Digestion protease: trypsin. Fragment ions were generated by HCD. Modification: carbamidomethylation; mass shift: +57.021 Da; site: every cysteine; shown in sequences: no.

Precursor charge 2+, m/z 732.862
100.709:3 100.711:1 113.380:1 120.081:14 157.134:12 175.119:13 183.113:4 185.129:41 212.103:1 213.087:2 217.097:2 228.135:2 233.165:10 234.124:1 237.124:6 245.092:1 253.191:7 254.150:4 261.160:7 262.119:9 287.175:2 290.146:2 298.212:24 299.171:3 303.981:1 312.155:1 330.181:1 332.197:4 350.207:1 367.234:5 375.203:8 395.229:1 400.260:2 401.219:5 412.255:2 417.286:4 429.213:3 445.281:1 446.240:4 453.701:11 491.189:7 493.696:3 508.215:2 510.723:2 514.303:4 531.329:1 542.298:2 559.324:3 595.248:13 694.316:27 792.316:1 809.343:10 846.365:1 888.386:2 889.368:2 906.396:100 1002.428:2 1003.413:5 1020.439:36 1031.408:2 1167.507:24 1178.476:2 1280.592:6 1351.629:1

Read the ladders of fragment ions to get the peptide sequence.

The neutral mass of the precursor (m/z 732.862, 2+) is 1463.709 Da.

y series | from C-terminus | start H2O + H+ (19.018):
y1 175.119: +156.101 = R
y2 290.146: +115.027 = D
y(n) 508.215: +218.069 = a gap that could be A + M(+15.99), or M + S
y(n) 595.248: +87.033 = S
y(n) 694.316: +99.068 = V
y(n) 809.343: +115.027 = D
y(n) 906.396: +97.053 = P
y(n) 1020.439: +114.043 = N
y(n) 1167.507: +147.068 = F
y(n) 1280.592: +113.085 = L/I
y(n) 1351.629: +71.037 = A
The gap from the last y ion to the whole peptide (MH+) is 113.09, which corresponds to L/I

b ladder from the N-terminus, baseline proton = 1.007:
b2 185.129: +184.122 = a gap that could be A + L/I
b3 298.212: +113.083 = L/I
b4 445.281: +147.069 = F
b5 559.324: +114.043 = N

Together the steps give LALFNPDVS[218.069]DR, with each open stretch written as its mass. Read L as L or I.

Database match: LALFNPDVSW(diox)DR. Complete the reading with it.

The gap of 218.069 is W(diox), calculated 218.069.
Peptide mass: 1463.704 Da (calculated).

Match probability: 90%
Interpreted peaks:
- immonium F, 120.081
- a2, 157.134
- y1, 175.119
- b2, 185.129
- NP internal, 212.103
- PD internal, 213.087
- LF-CO internal, 233.165
- FN-CO internal, 234.124
- LF internal, 261.160
- FN internal, 262.119
- y2, 290.146
- b3, 298.212
- PDV internal, 312.155
- ALF internal, 332.197
- LFN internal, 375.203
- a4, 417.286
- b4, 445.281
- ALFN internal, 446.240
- y7 2+, 453.701
- y3-NH3, 491.189
- y3, 508.215
- y8 2+, 510.723
- a5, 531.329
- b5-NH3, 542.298
- b5, 559.324
- y4, 595.248
- y5, 694.316
- y6-NH3, 792.316
- y6, 809.343
- y7-H2O, 888.386
- y7-NH3, 889.368
- y7, 906.396
- y8-H2O, 1002.428
- y8-NH3, 1003.413
- y8, 1020.439
- y9, 1167.507
- y10, 1280.592
- y11, 1351.629